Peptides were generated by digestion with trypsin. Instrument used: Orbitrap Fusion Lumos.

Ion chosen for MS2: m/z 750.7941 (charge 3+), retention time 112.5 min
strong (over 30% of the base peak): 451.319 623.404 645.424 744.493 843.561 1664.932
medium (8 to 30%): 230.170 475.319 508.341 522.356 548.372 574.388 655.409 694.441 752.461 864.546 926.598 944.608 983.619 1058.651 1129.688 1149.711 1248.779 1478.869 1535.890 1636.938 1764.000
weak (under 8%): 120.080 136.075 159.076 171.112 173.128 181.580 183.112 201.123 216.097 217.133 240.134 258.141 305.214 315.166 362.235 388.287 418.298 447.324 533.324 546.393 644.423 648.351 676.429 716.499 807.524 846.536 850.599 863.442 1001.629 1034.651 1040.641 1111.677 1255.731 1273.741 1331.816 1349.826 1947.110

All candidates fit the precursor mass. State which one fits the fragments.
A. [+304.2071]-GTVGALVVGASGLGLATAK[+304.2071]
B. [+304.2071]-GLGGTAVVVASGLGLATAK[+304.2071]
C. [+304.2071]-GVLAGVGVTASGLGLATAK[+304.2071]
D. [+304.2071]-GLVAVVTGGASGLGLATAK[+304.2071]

Answer: D
Number of matched b and y ions: 12 for A, 12 for B, 13 for C and 18 for D.

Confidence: secure, 99%
Fragment ions: {"y1": 451.319, "y2": 522.356, "y3": 623.404, "y4": 694.441, "y5": 807.524, "y6": 864.546, "y8": 1034.651, "b1": 362.235, "b2": 475.319, "b3": 574.388, "b4": 645.424, "b5": 744.493, "b6": 843.561, "b7": 944.608, "b8": 1001.629, "b9": 1058.651, "b10": 1129.688, "b12": 1273.741, "y4-H2O": 676.429, "y6-H2O": 846.536, "b7-H2O": 926.598, "b8-H2O": 983.619, "b9-H2O": 1040.641, "b10-H2O": 1111.677, "b12-H2O": 1255.731, "a2": 447.324, "a3": 546.393, "a5": 716.499, "internal TG": 159.076, "internal VA": 171.112, "internal VT-CO": 173.128, "internal VT-H2O": 183.112, "internal VT": 201.123, "internal TGG": 216.097, "internal VTGG": 315.166, "tag ion": 305.214}
Likely co-fragmented peptide: [+304.2071]-K[+304.2071]LPSDVTEGEVISLGLPFGK[+304.2071]/4 at m/z 750.45, with y2 508.341, y3 655.409, y4 752.461, b2 850.599, b5 1149.711, b6 1248.779, b7 1349.826, b8 1478.869, b9 1535.890, b10 1664.932, b11 1764.000